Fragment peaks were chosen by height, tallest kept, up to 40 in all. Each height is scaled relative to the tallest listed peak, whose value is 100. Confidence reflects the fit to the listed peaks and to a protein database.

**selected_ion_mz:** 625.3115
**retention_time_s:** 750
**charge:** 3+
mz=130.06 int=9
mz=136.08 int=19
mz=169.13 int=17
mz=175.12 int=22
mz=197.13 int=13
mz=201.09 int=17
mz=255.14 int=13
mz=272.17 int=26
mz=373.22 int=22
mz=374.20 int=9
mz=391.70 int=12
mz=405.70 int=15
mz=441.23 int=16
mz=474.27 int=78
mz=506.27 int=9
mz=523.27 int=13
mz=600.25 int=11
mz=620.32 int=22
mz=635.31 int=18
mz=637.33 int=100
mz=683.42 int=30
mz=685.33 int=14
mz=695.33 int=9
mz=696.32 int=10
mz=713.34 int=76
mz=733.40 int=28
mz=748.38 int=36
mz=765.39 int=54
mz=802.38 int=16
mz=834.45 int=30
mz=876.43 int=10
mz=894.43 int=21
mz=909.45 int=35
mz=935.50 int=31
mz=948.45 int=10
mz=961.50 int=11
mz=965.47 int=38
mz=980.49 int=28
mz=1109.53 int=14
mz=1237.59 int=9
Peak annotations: 175.12 y1+ +R, 272.17 y2+ +P, 373.22 y3+ +T, 474.27 y4+ +T, 637.33 y5+ +Y, 765.39 y6+ +Q, 894.43 y7+ +E, 965.47 y8+ +A, 600.25 b6+, 713.34 b7+ +L, 405.70 b8++ +P, 909.45 b9+ +V, 980.49 b10+ +A, 1109.53 b11+ +E, 1237.59 b12+ +Q, 255.14 y2-NH3+, 374.20 y6-H2O++, 876.43 y7-H2O+, 948.45 y8-NH3+, 695.33 b7-H2O+, 696.32 b7-NH3+, 169.13 PV-CO internal, 197.13 PV internal, 201.09 AE internal, 136.08 imm(Y)
Proposed peptide: FGNSHGLPVAEQYTTPR [high]
PTMs: none
Calculated mass: 1872.9119 Da
Precursor mass error: +0.4 ppm
Cleavages seen: 11 of 16
Precursor neutral mass: 1872.913 Da
Residues the ladder does not order: F1-G6

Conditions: Environmental isolates cultivated from high-altitude Andean lakes were identified by tandem mass spectrometry proteotyping and compared with 16S rRNA gene sequencing. This dataset holds the shotgun proteome of isolate SS13, a potential new genus related to Chromatiaceae/Alteromonadaceae, searched against a Rheinheimera pan-proteome and its own genome-derived database. Experimental condition: organism: unclassified Chromatiaceae bacterium; strain: isolate SS13; material: cells. Proteins were proteolysed with trypsin. The data come from Q Exactive HF.